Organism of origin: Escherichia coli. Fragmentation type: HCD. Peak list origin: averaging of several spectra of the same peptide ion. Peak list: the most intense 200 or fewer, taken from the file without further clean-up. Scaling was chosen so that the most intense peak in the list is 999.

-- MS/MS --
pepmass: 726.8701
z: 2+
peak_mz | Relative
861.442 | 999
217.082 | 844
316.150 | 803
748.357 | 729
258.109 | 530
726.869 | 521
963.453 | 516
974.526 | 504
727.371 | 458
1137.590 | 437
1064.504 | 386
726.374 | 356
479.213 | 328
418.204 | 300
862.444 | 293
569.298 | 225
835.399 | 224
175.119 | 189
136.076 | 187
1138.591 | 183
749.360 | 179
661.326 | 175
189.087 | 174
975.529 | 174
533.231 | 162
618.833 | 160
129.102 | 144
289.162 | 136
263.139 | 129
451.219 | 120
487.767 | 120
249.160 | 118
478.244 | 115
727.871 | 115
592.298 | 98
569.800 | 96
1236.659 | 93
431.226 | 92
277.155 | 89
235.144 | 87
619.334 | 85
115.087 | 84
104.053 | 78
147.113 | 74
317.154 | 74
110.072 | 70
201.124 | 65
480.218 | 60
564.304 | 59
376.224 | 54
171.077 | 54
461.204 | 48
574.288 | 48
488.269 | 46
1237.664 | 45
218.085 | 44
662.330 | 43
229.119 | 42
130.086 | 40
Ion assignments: y1 = 175.12, y3 = 289.16, y4 = 418.20, y5 = 533.23, y6 = 661.33, y7 = 748.36, y8 = 861.44, y8++ = 431.23, y9 = 974.53, y9++ = 487.77, y10 = 1137.59, y10++ = 569.30, y11 = 1236.66, y11++ = 618.83, b2 = 217.08, b3 = 316.15, b4 = 479.21, b5 = 592.30, b4-H2O = 461.20, b5-H2O = 574.29, a2 = 189.09, a4 = 451.22, a5 = 564.30, precursor++ = 726.87, int(LS) = 201.12, int(EV) = 229.12, int(VY-CO) = 235.14, int(YI-CO) = 249.16, int(VY) = 263.14, int(YI) = 277.16, int(VYI) = 376.22, imm Y = 136.08, b2 isotope = 218.09, b3 isotope = 317.15, b4 isotope = 480.22, y9++ isotope = 488.27, y10++ isotope = 569.80, y11++ isotope = 619.33, y6 isotope = 662.33, precursor++ isotope = 727.37, precursor++ 2nd isotope = 727.87, y7 isotope = 749.36, y8 isotope = 862.44, y9 isotope = 975.53, y10 isotope = 1138.59, y11 isotope = 1237.66
Ranking:
1. SEVYILSKDEGGR | 0.99
Modified residues: none; Formula: C62H101N17O23; Share of listed intensity explained: 79%; Cleavages seen: 10 of 12; Order not shown by the fragments: S1-E2